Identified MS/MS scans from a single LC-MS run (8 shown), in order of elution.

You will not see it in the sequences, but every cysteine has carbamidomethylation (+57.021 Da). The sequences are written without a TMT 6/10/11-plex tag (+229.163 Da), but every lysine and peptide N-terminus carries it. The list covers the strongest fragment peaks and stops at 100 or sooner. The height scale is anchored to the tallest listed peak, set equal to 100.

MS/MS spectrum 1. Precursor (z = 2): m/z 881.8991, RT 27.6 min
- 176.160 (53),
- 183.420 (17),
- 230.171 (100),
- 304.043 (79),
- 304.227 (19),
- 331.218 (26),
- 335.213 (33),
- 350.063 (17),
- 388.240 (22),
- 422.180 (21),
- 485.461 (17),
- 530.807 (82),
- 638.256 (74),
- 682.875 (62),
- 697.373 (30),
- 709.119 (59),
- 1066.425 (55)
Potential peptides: {"TGPPDGQQDSECSR": "90%"}
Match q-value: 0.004 | Neutral mass: 1761.784 Da
Ion assignments: 422.180 [y3]; 638.256 [y5]; 1066.425 [y9]; 331.218 [b1]; 388.240 [b2]; 697.373 [b5]; 230.171 [tag ion]

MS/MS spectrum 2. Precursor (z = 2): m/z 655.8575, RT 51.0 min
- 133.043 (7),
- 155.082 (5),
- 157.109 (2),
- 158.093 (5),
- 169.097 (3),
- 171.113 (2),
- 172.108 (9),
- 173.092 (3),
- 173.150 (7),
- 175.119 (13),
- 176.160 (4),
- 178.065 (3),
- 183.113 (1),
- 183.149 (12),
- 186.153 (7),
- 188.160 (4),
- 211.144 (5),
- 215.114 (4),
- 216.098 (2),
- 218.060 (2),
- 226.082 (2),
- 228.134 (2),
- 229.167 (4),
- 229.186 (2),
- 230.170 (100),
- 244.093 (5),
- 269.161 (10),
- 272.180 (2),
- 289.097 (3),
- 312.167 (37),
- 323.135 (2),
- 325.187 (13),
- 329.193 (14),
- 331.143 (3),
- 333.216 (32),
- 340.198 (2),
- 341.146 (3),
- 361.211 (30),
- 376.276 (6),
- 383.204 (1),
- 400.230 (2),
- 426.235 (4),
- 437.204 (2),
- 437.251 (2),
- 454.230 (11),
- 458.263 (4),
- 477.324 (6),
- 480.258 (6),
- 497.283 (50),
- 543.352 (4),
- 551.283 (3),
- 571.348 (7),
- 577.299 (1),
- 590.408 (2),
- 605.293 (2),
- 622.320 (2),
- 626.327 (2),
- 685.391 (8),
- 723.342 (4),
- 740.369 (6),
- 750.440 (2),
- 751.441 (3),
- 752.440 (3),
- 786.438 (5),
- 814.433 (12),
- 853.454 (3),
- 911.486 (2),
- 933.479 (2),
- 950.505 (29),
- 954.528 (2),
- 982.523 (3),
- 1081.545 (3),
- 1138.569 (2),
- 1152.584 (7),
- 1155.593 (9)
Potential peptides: {"MPINEPAPGR": "99%"}
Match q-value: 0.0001 | Neutral mass: 1309.700 Da
Ion assignments: 175.119 [y1]; 329.193 [y3]; 400.230 [y4]; 497.283 [y5]; 626.327 [y6]; 740.369 [y7]; 853.454 [y8]; 950.505 [y9]; 361.211 [b1]; 458.263 [b2]; 571.348 [b3]; 685.391 [b4]; 814.433 [b5]; 911.486 [b6]; 982.523 [b7]; 157.109 [y1-H2O]; 158.093 [y1-NH3]; 215.114 [y2-NH3]; 312.167 [y3-NH3]; 383.204 [y4-NH3]; 480.258 [y5-NH3]; 723.342 [y7-NH3]; 933.479 [y9-NH3]; 333.216 [a1]; 543.352 [a3]; 786.438 [a5]; 954.528 [a7]; 155.082 [PG internal]; 169.097 [PA internal]; 183.149 [PI-CO internal]; 211.144 [PI internal]; 216.098 [NE-CO internal]; 226.082 [NE-H2O internal]; 228.134 [IN internal]; 244.093 [NE internal]; 323.135 [NEP-H2O internal]; 325.187 [PIN internal]; 341.146 [NEP internal]; 454.230 [PINE internal]; 551.283 [PINEP internal]; 622.320 [PINEPA internal]; 230.170 [tag ion]

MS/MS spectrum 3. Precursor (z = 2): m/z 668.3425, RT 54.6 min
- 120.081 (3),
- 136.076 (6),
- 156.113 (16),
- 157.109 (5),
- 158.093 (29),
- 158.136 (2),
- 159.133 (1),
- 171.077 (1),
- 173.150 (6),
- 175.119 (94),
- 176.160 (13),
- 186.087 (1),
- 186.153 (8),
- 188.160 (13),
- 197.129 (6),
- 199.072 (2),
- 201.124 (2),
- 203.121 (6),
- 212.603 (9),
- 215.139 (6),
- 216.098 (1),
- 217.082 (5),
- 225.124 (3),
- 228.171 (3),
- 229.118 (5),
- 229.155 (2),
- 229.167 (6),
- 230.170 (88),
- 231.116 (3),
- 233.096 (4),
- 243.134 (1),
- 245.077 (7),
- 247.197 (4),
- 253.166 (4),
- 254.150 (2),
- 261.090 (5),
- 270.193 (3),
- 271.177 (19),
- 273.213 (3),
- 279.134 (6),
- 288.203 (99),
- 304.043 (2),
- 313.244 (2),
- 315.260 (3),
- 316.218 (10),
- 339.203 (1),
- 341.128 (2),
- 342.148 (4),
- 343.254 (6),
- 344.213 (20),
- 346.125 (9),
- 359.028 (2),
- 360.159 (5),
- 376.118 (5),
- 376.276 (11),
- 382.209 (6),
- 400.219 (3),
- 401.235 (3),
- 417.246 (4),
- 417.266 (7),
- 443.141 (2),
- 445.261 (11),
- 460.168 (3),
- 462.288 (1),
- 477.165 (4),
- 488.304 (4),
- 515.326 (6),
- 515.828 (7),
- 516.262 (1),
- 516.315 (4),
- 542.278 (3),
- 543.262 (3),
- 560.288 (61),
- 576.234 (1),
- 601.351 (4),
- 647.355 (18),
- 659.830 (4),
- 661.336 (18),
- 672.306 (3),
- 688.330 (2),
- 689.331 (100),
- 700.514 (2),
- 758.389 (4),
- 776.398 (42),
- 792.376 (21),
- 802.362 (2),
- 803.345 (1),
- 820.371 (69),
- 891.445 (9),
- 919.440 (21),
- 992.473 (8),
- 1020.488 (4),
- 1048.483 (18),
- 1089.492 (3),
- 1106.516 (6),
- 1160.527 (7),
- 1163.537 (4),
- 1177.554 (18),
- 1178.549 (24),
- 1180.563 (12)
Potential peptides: {"NTDEMVELR": "99%"}
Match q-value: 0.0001 | Neutral mass: 1334.670 Da
Ion assignments: 175.119 [y1]; 288.203 [y2]; 417.246 [y3]; 516.315 [y4]; 647.355 [y5]; 776.398 [y6]; 992.473 [y8]; 344.213 [b1]; 445.261 [b2]; 560.288 [b3]; 689.331 [b4]; 820.371 [b5]; 919.440 [b6]; 1048.483 [b7]; 157.109 [y1-H2O]; 158.093 [y1-NH3]; 270.193 [y2-H2O]; 271.177 [y2-NH3]; 400.219 [y3-NH3]; 758.389 [y6-H2O]; 542.278 [b3-H2O]; 543.262 [b3-NH3]; 672.306 [b4-NH3]; 802.362 [b5-H2O]; 803.345 [b5-NH3]; 316.218 [a1]; 417.266 [a2]; 661.336 [a4]; 792.376 [a5]; 891.445 [a6]; 1020.488 [a7]; 659.830 [prec-NH3^2]; 199.072 [TD-H2O internal]; 201.124 [VE-CO internal]; 203.121 [MV-CO internal]; 215.139 [EL-CO internal]; 217.082 [TD internal]; 225.124 [EL-H2O internal]; 229.118 [VE internal]; 231.116 [MV internal]; 233.096 [EM-CO internal]; 243.134 [EL internal]; 245.077 [DE internal]; 261.090 [EM internal]; 342.148 [EMV-H2O internal]; 346.125 [TDE internal]; 360.159 [EMV internal]; 376.118 [DEM internal]; 477.165 [TDEM internal]; 230.170 [tag ion]

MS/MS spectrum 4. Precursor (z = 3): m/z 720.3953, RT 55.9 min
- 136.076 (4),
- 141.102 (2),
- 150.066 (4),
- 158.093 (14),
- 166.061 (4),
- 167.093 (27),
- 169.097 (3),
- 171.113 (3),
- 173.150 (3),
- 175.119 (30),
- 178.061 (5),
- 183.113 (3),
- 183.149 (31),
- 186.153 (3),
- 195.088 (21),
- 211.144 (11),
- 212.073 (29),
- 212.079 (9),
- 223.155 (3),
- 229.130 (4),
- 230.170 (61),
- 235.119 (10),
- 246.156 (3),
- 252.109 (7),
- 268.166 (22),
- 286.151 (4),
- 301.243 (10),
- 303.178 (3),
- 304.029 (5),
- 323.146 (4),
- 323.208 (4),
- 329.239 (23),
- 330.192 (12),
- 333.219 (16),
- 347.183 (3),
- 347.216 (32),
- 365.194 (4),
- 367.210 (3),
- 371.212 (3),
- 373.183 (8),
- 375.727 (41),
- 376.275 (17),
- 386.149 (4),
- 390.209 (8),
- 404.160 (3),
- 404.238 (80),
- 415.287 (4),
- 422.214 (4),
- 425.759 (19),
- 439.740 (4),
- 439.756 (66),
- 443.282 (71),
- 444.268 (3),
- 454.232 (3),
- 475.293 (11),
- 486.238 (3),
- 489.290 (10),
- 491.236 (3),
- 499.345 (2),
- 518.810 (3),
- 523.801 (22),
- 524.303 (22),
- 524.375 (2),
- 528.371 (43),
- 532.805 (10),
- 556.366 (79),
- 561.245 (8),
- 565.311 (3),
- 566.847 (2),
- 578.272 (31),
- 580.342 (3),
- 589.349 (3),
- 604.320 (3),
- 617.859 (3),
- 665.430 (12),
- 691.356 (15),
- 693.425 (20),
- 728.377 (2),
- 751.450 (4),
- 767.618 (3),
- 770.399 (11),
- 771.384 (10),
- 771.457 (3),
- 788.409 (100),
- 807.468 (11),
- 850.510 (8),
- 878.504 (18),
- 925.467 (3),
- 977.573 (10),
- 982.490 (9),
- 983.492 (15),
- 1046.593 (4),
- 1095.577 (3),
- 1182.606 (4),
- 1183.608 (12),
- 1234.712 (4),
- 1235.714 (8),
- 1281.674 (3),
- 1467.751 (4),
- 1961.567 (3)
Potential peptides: {"VNIHGGAVSLGHPIGMSGAR": "99%"}
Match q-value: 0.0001 | Neutral mass: 2158.164 Da
Ion assignments: 175.119 [y1]; 246.156 [y2]; 303.178 [y3]; 390.209 [y4]; 578.272 [y6]; 691.356 [y7]; 788.409 [y8]; 925.467 [y9]; 982.490 [y10]; 1095.577 [y11]; 1182.606 [y12]; 1281.674 [y13]; 329.239 [b1]; 443.282 [b2]; 556.366 [b3]; 693.425 [b4]; 347.216 [b4^2]; 375.727 [b5^2]; 807.468 [b6]; 404.238 [b6^2]; 878.504 [b7]; 439.756 [b7^2]; 977.573 [b8]; 489.290 [b8^2]; 532.805 [b9^2]; 589.349 [b10^2]; 1234.712 [b11]; 617.859 [b11^2]; 158.093 [y1-NH3]; 229.130 [y2-NH3]; 286.151 [y3-NH3]; 373.183 [y4-NH3]; 561.245 [y6-NH3]; 770.399 [y8-H2O]; 771.384 [y8-NH3]; 454.232 [y9-H2O^2]; 367.210 [b5-NH3^2]; 1046.593 [b9-H2O]; 523.801 [b9-H2O^2]; 580.342 [b10-H2O^2]; 301.243 [a1]; 415.287 [a2]; 528.371 [a3]; 665.430 [a4]; 850.510 [a7]; 167.093 [HG-CO internal]; 171.113 [AV internal]; 183.149 [PI-CO internal]; 195.088 [HG internal]; 211.144 [PI internal]; 235.119 [HP internal]; 252.109 [HGG internal]; 268.166 [PIG internal]; 323.146 [HGGA internal]; 365.194 [NIH internal]; 422.214 [NIHG internal]; 486.238 [PIGMS internal]; 230.170 [tag ion]; 524.303 [b9-H2O^2 13C]

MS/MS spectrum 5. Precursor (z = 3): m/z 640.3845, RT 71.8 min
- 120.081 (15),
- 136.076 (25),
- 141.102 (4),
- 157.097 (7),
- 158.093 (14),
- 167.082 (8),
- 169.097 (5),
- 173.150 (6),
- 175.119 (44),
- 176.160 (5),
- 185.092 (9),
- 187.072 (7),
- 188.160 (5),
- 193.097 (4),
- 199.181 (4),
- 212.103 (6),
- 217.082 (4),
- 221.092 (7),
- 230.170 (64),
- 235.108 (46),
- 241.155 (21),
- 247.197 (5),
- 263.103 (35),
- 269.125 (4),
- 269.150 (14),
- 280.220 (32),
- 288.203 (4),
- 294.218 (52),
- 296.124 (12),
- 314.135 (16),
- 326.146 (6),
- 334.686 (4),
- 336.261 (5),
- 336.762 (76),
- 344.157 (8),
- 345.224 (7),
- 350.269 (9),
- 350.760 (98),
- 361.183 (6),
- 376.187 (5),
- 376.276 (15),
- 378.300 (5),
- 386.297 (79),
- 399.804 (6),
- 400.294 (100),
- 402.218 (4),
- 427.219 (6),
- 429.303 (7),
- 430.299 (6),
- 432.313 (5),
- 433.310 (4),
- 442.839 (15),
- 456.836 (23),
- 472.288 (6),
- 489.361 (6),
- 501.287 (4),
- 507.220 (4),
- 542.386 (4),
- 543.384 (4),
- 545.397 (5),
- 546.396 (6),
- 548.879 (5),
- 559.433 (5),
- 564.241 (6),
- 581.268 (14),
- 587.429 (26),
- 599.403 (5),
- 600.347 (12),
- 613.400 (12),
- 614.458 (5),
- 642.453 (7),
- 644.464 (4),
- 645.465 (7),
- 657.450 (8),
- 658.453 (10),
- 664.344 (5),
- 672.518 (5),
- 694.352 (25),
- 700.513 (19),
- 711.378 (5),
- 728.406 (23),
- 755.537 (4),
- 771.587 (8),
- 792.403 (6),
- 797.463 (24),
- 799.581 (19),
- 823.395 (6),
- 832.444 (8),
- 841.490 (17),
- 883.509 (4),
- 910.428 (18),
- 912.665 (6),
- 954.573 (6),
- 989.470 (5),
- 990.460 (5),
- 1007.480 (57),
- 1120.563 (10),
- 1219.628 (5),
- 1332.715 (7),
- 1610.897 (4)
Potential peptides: {"KLVIPSELGYGER": "99%"}
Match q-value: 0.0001 | Neutral mass: 1918.132 Da
Ion assignments: 175.119 [y1]; 361.183 [y3]; 581.268 [y5]; 694.352 [y6]; 823.395 [y7]; 910.428 [y8]; 1007.480 [y9]; 1120.563 [y10]; 1219.628 [y11]; 1332.715 [y12]; 587.429 [b1]; 294.218 [b1^2]; 700.513 [b2]; 350.760 [b2^2]; 799.581 [b3]; 400.294 [b3^2]; 912.665 [b4]; 456.836 [b4^2]; 548.879 [b6^2]; 613.400 [b7^2]; 158.093 [y1-NH3]; 344.157 [y3-NH3]; 507.220 [y4-NH3]; 564.241 [y5-NH3]; 989.470 [y9-H2O]; 990.460 [y9-NH3]; 559.433 [a1]; 672.518 [a2]; 771.587 [a3]; 157.097 [PS-CO internal]; 167.082 [PS-H2O internal]; 185.092 [PS internal]; 187.072 [GE internal]; 193.097 [GY-CO internal]; 217.082 [SE internal]; 221.092 [GY internal]; 296.124 [PSE-H2O internal]; 314.135 [PSE internal]; 427.219 [IPSE internal]; 136.076 [imm Y]; 230.170 [tag ion]

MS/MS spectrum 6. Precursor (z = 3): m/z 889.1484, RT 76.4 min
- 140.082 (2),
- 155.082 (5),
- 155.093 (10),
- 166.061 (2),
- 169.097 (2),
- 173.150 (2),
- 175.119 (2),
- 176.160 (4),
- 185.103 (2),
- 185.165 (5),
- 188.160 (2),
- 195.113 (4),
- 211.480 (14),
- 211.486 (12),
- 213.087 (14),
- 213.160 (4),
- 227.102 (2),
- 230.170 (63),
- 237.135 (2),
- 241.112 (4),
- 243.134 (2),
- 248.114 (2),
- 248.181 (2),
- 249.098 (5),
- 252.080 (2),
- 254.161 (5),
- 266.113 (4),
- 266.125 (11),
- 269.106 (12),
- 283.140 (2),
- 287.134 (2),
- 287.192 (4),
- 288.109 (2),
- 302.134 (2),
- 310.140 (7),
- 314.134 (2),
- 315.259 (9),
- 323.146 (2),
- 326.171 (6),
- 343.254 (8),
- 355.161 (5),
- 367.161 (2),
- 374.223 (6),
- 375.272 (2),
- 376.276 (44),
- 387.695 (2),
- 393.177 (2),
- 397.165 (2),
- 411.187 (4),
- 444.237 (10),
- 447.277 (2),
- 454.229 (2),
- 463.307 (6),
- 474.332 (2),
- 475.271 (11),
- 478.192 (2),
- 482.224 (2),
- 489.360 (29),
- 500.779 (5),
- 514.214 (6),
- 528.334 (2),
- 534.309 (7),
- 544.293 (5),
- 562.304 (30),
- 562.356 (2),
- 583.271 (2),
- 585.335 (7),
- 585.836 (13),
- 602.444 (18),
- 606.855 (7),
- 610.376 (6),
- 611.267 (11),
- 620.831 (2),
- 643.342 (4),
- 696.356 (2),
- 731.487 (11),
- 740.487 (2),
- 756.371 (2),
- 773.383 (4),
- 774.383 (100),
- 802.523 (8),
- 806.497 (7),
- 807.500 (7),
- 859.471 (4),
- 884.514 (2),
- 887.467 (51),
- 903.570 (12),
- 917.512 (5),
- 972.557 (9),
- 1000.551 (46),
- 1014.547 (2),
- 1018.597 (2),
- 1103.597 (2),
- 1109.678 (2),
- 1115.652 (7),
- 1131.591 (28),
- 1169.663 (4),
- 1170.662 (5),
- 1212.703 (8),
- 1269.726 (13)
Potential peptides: {"GSTSPDLLMHQGPPDTAEIIK": "99%"}
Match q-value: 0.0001 | Neutral mass: 2664.423 Da
Ion assignments: 376.276 [y1]; 489.360 [y2]; 602.444 [y3]; 731.487 [y4]; 802.523 [y5]; 903.570 [y6]; 1018.597 [y7]; 1115.652 [y8]; 1212.703 [y9]; 606.855 [y9^2]; 1269.726 [y10]; 287.192 [b1]; 374.223 [b2]; 475.271 [b3]; 562.304 [b4]; 774.383 [b6]; 887.467 [b7]; 1000.551 [b8]; 1131.591 [b9]; 544.293 [b4-H2O]; 756.371 [b6-H2O]; 447.277 [a3]; 534.309 [a4]; 859.471 [a7]; 972.557 [a8]; 1103.597 [a9]; 155.082 [GP internal]; 195.113 [PP internal]; 213.087 [PD internal]; 241.112 [MH-CO internal]; 243.134 [EI internal]; 266.125 [HQ internal]; 269.106 [MH internal]; 283.140 [QGP internal]; 302.134 [TAE internal]; 310.140 [PPD internal]; 314.134 [PDT internal]; 323.146 [HQG internal]; 326.171 [PDL internal]; 367.161 [GPPD internal]; 397.165 [MHQ internal]; 411.187 [PPDT internal]; 482.224 [PPDTA internal]; 514.214 [PDTAE internal]; 611.267 [PPDTAE internal]; 230.170 [tag ion]

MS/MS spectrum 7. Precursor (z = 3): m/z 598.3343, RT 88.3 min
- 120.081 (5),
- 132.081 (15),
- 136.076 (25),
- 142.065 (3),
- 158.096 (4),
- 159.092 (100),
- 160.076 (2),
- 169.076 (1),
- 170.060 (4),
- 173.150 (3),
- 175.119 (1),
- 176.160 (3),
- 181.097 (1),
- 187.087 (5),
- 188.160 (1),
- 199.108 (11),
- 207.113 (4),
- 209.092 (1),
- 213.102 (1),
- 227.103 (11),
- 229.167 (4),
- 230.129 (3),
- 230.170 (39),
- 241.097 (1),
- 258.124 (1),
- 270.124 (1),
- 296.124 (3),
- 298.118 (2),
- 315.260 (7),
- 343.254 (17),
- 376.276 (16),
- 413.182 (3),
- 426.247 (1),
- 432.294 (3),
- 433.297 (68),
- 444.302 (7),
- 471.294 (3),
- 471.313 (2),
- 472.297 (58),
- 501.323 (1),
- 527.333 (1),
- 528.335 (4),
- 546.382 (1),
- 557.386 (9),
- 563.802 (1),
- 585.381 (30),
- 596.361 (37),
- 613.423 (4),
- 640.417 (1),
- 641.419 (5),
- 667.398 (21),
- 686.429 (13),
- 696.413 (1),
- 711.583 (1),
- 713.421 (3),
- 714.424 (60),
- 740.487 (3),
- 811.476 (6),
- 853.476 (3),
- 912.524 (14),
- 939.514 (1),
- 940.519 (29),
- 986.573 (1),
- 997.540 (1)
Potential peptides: {"LEIEPEWAYGK": "99%"}
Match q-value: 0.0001 | Neutral mass: 1791.981 Da
Ion assignments: 376.276 [y1]; 433.297 [y2]; 596.361 [y3]; 667.398 [y4]; 853.476 [y5]; 343.254 [b1]; 472.297 [b2]; 585.381 [b3]; 714.424 [b4]; 811.476 [b5]; 940.519 [b6]; 696.413 [b4-H2O]; 315.260 [a1]; 444.302 [a2]; 557.386 [a3]; 686.429 [a4]; 912.524 [a6]; 199.108 [EP-CO internal]; 209.092 [EP-H2O internal]; 227.103 [EP internal]; 230.129 [WA-CO internal]; 258.124 [WA internal]; 413.182 [PEW internal]; 136.076 [imm Y]; 159.092 [imm W]; 230.170 [tag ion]

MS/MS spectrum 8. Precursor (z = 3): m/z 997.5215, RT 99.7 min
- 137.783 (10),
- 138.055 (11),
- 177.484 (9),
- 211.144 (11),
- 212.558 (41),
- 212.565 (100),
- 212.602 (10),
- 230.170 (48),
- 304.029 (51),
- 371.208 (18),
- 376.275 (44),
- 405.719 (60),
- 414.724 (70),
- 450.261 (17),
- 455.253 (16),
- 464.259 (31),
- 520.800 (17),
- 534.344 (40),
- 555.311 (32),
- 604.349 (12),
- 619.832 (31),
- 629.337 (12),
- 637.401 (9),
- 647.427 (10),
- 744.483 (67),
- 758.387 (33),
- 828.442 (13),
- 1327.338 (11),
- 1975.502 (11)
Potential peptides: {"SSISHSVLSEMQMIEQETPLSAK": "90%"}
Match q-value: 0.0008 | Neutral mass: 2989.543 Da
Ion assignments: 376.275 [y1]; 534.344 [y3]; 647.427 [y4]; 744.483 [y5]; 604.349 [b4]; 371.208 [b5^2]; 828.442 [b6]; 414.724 [b6^2]; 464.259 [b7^2]; 520.800 [b8^2]; 758.387 [b12^2]; 405.719 [b6-H2O^2]; 455.253 [b7-H2O^2]; 555.311 [b9-H2O^2]; 619.832 [b10-H2O^2]; 211.144 [PL internal]; 230.170 [tag ion]

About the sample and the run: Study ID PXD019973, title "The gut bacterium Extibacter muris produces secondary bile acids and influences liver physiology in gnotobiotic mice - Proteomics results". Sample source (organism): Mus musculus. Mice were colonized from birth with the minimal microbiota Oligo-MM with or without Extibacter muris and fed a low-fat or high-fat diet for eight weeks. Liver proteomes were measured by TMT-labelled untargeted proteomics to assess the effect of E. muris colonization. Liver lysed in urea/CHAPS buffer, desalted, TMT-10-plex labelled; nano-UPLC (C18, 150 min gradient) on Q Exactive HF; search against mouse UniProt in ProteomeDiscoverer 2.2. The digest was prepared with trypsin. The experiment used Q Exactive HF as its mass spectrometer.